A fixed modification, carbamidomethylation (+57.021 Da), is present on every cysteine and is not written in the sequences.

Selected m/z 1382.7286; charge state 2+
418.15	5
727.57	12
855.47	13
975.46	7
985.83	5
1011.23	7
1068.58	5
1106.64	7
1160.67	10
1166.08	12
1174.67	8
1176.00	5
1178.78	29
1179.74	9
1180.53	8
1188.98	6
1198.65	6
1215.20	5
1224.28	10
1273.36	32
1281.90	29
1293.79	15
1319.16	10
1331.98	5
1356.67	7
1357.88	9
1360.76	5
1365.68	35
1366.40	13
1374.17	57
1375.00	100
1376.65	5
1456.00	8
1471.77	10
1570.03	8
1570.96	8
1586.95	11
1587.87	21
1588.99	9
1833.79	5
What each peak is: 418.15 = y4, 727.57 = y7, 855.47 = y9, 1160.67 = y12-H2O or a10, 1178.78 = y12, 1179.74 = y12 M+1, 1293.79 = y13, 1319.16 = y25 2+, 1374.17 = precursor-H2O 2+, 1471.77 = b13, 1570.03 = b14-NH3, 1570.96 = b14-NH3 M+1, 1586.95 = b14
Candidate peptides:
1. QLRPAWTFSTGLLN[Deamidated]GHEGAPLVVDGK [high, 90%]
Molecular formula: C125H194N34O37
Precursor mass error: +3.0 ppm
Matched intensity: 35%
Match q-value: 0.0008
Order not shown by the fragments: L2-L13, G15-E17, G18-A19, P20-V22, V23-K26

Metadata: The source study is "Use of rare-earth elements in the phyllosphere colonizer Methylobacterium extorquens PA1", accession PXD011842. Sample source (organism): Methylorubrum extorquens PA1. Experimental condition: strain: PA1; material: bacterial cells. The proteins were cleaved with trypsin. MS/MS on Orbitrap Fusion, fragmentation by HCD. Fragment masses are of low resolution, good to about 0.5 m/z.